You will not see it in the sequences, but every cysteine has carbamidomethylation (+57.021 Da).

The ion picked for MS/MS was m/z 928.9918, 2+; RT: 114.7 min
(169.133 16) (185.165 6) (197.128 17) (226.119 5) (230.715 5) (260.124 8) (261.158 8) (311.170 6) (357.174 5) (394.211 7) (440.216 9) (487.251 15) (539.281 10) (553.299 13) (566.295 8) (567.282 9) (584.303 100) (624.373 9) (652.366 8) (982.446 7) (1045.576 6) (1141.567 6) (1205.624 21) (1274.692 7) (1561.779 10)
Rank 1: VPVGGELPTYFLPPENK
Match confidence: 90%
Not ruled out: none
Chemical formula: C88H133N19O25
Matched intensity: 82%
Backbone bonds with an ion: 7 of 16
Protein match: Tetratricopeptide repeat protein 17 (TTC17, Q96AE7)
Organism: Homo sapiens
Precursor neutral mass: 1855.969 Da
Interpreted peaks:
(169.133 16)[a2] (185.165 6)[n/a] (197.128 17)[b2] (226.119 5)[n/a] (230.715 5)[n/a] (260.124 8)[n/a] (261.158 8)[y2] (311.170 6)[PVGG internal] (357.174 5)[GGEL internal] (394.211 7)[n/a] (440.216 9)[PVGGE internal] (487.251 15)[y4] (539.281 10)[b6] (553.299 13)[PVGGEL internal] (566.295 8)[y5-18] (567.282 9)[y5-17] (584.303 100)[y5] (624.373 9)[a7] (652.366 8)[b7] (982.446 7)[n/a] (1045.576 6)[n/a] (1141.567 6)[n/a] (1205.624 21)[y10] (1274.692 7)[n/a] (1561.779 10)[y14]

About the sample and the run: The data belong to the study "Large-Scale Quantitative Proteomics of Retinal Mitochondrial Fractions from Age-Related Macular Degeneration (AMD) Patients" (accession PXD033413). The specimen is from Homo sapiens. Sample details: material: retinal pigment epithelium, organelle-enriched fraction; clinical group: early AMD (Minnesota Grading System stage 2). Peptides were produced with trypsin as the protease. The instrument was Orbitrap Fusion Lumos.